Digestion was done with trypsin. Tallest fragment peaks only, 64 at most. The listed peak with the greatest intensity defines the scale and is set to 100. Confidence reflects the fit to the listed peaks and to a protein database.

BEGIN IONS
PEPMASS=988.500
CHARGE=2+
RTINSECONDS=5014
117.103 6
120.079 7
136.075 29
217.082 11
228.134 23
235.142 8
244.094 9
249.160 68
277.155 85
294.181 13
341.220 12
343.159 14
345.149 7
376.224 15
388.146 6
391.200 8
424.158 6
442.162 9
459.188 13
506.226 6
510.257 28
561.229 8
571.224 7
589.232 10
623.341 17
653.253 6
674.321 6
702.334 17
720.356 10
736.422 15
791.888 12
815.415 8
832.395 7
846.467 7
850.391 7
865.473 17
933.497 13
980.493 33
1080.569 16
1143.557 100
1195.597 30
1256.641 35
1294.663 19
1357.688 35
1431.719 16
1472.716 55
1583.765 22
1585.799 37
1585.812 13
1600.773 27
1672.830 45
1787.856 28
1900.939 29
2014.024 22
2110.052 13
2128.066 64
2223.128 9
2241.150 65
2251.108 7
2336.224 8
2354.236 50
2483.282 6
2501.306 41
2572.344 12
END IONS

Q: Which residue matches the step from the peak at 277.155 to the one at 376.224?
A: With a residue mass of 99.068, valine (V) matches the gap of 99.069.

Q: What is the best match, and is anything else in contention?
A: IYVQDTIYDELLSEFK [confident]

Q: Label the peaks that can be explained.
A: imm. F (120.079), imm. Y (136.075), int. VQ (228.134), int. QD (244.094), a2+ (249.160), b2+ (277.155), y2+ (294.181), int. VQD (343.159), b3+ (376.224), int. YVQ (391.200), int. YVQD (506.226), y4+ (510.257), y5+ (623.341), b6+ (720.356), y6+ (736.422), y13-H2O++ (791.888), y7+ (865.473), y8+ (980.493), y9+ (1143.557), y10+ (1256.641), y11+ (1357.688), y12+ (1472.716), y13+ (1600.773)
Probably co-isolated: TDGNAFLINLIDSPGHVDFSSEVTAALR, 3+, precursor 987.16. Ions: b2+ (217.082), b4+ (388.146), y8+ (846.467), y9+ (933.497), y10+ (1080.569), y11+ (1195.597), y12+ (1294.663), y13+ (1431.719), y15+ (1585.799), y16+ (1672.830), y17+ (1787.856), y18+ (1900.939), y19+ (2014.024), y20+ (2128.066), y21+ (2241.150), y22+ (2354.236), y23+ (2501.306), y24+ (2572.344)